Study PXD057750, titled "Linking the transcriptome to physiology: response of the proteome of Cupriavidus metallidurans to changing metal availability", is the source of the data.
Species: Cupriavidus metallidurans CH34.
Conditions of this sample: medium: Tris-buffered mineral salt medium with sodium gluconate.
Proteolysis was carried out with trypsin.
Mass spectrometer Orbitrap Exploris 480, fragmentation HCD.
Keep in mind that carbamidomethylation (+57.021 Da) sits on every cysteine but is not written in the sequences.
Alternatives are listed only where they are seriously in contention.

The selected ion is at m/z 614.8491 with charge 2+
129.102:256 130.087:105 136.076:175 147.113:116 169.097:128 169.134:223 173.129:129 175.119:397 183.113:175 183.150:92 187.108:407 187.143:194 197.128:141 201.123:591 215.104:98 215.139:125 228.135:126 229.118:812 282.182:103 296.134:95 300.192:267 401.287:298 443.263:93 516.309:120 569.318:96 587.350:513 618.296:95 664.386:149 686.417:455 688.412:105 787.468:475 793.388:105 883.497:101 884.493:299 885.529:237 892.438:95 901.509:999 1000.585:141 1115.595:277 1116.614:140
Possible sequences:
  LN[Deamidated]VNTVADLLR [near certain]
Elemental formula: C53H93N15O18 | Calculated monoisotopic mass: 1227.6823 Da | Mass error: +1.1 ppm | Share of listed intensity explained: 65% | Protein match: Two component transcriptional regulator, LuxR family (Rmet_1194, Q1LP46) | Species: Cupriavidus metallidurans | Observed mass: 1227.684 Da
Ion assignments: [(175.12, "y(1)"), (187.11, "internal-N[Deamidated]V-CO"), (201.12, "a(2)"), (215.10, "internal-N[Deamidated]V"), (229.12, "b(2)"), (300.19, "a(3)"), (401.29, "y(3)"), (516.31, "y(4)"), (587.35, "y(5)"), (686.42, "y(6)"), (787.47, "y(7)"), (883.50, "y(8)-H2O"), (884.49, "y(8)-NH3"), (901.51, "y(8)"), (1000.59, "y(9)"), (1115.60, "y(10)")]